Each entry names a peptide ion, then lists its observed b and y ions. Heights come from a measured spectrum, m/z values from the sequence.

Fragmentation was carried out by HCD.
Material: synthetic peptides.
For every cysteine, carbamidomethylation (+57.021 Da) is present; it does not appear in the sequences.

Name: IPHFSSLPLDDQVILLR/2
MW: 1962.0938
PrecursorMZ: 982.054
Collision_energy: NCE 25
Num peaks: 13
348.203 12 b3
495.271 8 b4
669.336 8 b6
741.498 4 y6
782.420 19 b7
856.525 8 y7
876.986 100 y15^2+
925.512 19 y16^2+
1181.689 38 y10
1294.773 4 y11
1381.805 4 y12
1468.837 12 y13
1615.905 8 y14

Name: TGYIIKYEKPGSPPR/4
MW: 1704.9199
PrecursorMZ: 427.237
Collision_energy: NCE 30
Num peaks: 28
159.076 14 b2
175.119 4 y1
185.116 3 y3^2+
272.172 6 y2
305.669 67 y6^2+
322.140 16 b3
344.182 1 y9^3+
369.224 19 y3
369.716 12 y7^2+
386.880 11 y10^3+
424.575 16 y11^3+
434.238 5 y8^2+
435.224 6 b4
456.257 11 y4
462.270 26 y12^3+
511.277 1 b14^3+
513.278 26 y5
515.769 44 y9^2+
516.624 34 y13^3+
535.631 100 y14^3+
548.308 1 b5
579.817 61 y10^2+
610.331 75 y6
636.359 42 y11^2+
692.901 16 y12^2+
738.426 8 y7
867.468 8 y8
1030.532 6 y9

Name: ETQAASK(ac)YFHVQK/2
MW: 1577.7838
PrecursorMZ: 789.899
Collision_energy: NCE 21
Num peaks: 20
147.113 11 y1
275.171 27 y2
359.156 20 b3
374.240 30 y3
430.193 26 b4
501.230 28 b5
511.299 45 y4
610.825 11 y10^2+
658.367 28 y5
674.854 44 y11^2+
716.846 7 b12^2+
725.378 25 y12^2+
821.430 43 y6
991.536 31 y7
1078.568 100 y8
1149.605 70 y9
1205.559 30 b10
1220.642 40 y10
1304.627 32 b11
1432.686 13 b12

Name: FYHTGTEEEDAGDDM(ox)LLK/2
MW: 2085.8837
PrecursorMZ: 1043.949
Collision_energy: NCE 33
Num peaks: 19
147.113 20 y1
260.197 25 y2
373.281 6 y3
448.198 100 b3
520.316 16 y4
549.246 29 b4
606.267 8 b5
635.343 15 y5
707.315 5 b6
784.295 8 b14^2+
807.392 7 y7
857.812 6 b15^2+
878.429 28 y8
888.883 50 y16^2+
965.400 17 b8
1094.443 6 b9
1122.498 7 y10
1209.469 16 b10
1251.541 7 y11

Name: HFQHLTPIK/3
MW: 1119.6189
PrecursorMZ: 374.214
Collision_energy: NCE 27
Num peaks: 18
147.113 59 y1
179.128 2 y3^2+
260.197 14 y2
275.630 60 b4^2+
285.135 23 b2
332.172 30 b5^2+
354.724 8 y6^2+
357.250 56 y3
382.696 100 b6^2+
413.193 27 b3
431.222 50 b7^2+
458.297 37 y4
487.764 4 b8^2+
492.287 6 y8^2+
550.252 55 b4
571.381 10 y5
663.336 6 b5
764.384 10 b6

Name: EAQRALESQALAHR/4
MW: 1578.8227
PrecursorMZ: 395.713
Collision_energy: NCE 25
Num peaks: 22
156.593 3 y2^2+
175.119 21 y1
192.111 5 y3^2+
201.087 3 b2
248.653 8 y4^2+
284.172 14 y5^2+
312.178 34 y2
348.201 9 y6^2+
383.215 100 y3
391.717 43 y7^2+
417.902 12 y11^3+
443.225 4 b8^2+
456.238 52 y8^2+
460.588 10 y12^3+
484.267 6 y13^3+
496.299 68 y4
512.780 10 y9^2+
548.299 4 y10^2+
567.336 82 y5
669.368 3 b6
695.395 14 y6
782.427 10 y7

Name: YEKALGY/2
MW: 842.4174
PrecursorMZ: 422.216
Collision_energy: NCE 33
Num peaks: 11
182.081 100 y1
239.103 50 y2
293.113 20 b2
352.187 8 y3
421.208 8 b3
423.224 5 y4
492.245 25 b4
551.319 55 y5
605.329 8 b5
662.351 25 b6
680.361 37 y6

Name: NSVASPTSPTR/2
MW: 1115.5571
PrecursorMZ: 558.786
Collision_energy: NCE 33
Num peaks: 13
175.119 3 y1
202.082 29 b2
301.151 37 b3
329.680 7 y6^2+
372.188 6 b4
373.219 4 y3
459.220 2 b5
460.251 4 y4
561.299 4 y5
658.352 62 y6
745.384 52 y7
816.421 100 y8
915.489 20 y9

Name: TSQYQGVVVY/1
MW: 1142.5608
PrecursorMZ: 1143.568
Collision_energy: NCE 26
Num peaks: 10
281.150 2 y2
317.146 15 b3
480.209 22 b4
608.267 33 b5
664.366 13 y6
665.289 29 b6
764.357 100 b7
863.426 95 b8
955.488 2 y8
962.494 45 b9

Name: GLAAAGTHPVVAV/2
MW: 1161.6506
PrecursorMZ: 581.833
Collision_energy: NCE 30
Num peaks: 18
118.086 40 y1
171.113 100 b2
189.123 75 y2
242.150 97 b3
288.192 16 y3
313.187 42 b4
384.224 17 b5
484.313 20 y5
487.775 11 b11^2+
621.372 7 y6
679.352 17 b8
779.441 51 y8
850.478 63 y9
875.473 47 b10
921.515 70 y10
974.542 54 b11
992.552 46 y11
1045.579 30 b12

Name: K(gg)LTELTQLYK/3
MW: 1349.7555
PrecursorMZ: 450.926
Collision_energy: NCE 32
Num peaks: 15
147.113 46 y1
276.163 4 y4^2+
310.176 60 y2
326.687 5 y5^2+
356.229 35 b2
400.729 5 b6^2+
423.260 49 y3
457.277 29 b3
551.319 36 y4
586.320 60 b4
652.366 100 y5
699.404 25 b5
765.451 43 y6
894.493 25 y7
995.541 7 y8